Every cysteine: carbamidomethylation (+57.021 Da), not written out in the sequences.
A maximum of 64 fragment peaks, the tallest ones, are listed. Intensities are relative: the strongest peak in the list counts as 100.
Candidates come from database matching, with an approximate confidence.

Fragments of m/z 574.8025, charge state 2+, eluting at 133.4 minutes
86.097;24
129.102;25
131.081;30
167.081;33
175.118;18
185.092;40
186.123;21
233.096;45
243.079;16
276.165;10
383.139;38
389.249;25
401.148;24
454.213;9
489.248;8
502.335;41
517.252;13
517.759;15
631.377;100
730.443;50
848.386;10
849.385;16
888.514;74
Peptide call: EMGTVELLTR, 0.99
PTMs: none
Chemical formula: C48H85N13O17S
Calculated mass: 1147.5907 Da
Protein match: RNA polymerase sigma factor RpoD (rpoD, P52327)
Organism: Pseudomonas putida
Precursor neutral mass: 1147.590 Da
Assigned peaks: 175.12 y1, 276.17 y2, 389.25 y3, 502.34 y4, 631.38 y5, 730.44 y6, 888.51 y8, 243.08 b2-H2O, 401.15 b4-H2O, 233.10 a2, 86.10 imm. L/I

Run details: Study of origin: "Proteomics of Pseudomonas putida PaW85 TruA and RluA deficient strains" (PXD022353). Organism of origin: Pseudomonas putida KT2440. The sample: strain: PaW85 (KT2440 isogenic); material: whole cells; genotype: wild type; medium: M9 glucose + casamino acids; time: mid-log phase. For digestion, trypsin was used. Acquired on LTQ Orbitrap XL.